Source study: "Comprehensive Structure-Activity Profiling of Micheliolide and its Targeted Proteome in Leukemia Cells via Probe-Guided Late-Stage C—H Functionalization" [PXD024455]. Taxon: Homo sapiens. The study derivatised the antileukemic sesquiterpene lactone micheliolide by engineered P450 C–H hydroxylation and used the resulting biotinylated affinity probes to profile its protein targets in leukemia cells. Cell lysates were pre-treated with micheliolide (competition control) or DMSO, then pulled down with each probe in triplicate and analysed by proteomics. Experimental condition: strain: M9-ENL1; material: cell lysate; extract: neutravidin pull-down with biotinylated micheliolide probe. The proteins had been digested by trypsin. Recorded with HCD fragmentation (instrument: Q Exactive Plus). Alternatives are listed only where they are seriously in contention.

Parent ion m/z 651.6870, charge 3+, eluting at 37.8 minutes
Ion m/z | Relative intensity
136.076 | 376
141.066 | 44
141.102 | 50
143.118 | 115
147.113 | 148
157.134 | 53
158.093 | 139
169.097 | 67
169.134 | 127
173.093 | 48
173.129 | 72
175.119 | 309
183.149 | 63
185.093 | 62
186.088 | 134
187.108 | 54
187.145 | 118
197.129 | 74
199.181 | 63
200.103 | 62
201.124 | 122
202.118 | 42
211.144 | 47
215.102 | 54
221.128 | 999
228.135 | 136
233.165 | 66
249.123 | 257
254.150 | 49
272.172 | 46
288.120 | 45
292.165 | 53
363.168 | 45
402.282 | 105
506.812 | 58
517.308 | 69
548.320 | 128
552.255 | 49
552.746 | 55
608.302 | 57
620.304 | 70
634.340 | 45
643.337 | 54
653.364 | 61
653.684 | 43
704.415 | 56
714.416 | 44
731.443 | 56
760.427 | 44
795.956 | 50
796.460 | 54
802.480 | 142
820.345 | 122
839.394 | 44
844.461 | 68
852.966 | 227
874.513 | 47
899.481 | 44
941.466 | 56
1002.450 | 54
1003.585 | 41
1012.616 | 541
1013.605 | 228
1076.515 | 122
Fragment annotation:
Y immonium	136.076
y1-NH3	158.093
internal AT	173.093
y1	175.119
internal PI-CO	183.149
internal NA	186.088
internal DV-CO	187.108
internal PI	211.144
internal DV	215.102
a2	221.128
b2	249.123
internal ATD	288.120
internal YK	292.165
b3	363.168
y3	402.282
y9^2+	506.812
y4	517.308
y6-NH3	714.416
y6	731.443
y13^2+	760.427
y14^2+	795.956
y14^2+ M+1	796.460
y7	802.480
y15-NH3^2+	844.461
y15^2+	852.966
y9	1012.616
Putative peptide: TFNATDYKPIATIDVKR (almost certain)
PTMs: none
Error: +1.3 ppm
Matched intensity: 59%
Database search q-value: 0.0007
Source protein: DDB1- and CUL4-associated factor 1 (DCAF1, Q9Y4B6)
Protein positions: 1336-1352
Species: Homo sapiens
Observed mass: 1952.039 Da
Residues the ladder does not order: T1-F2, T5-K8, P9-I10, T12-I13, V15-K16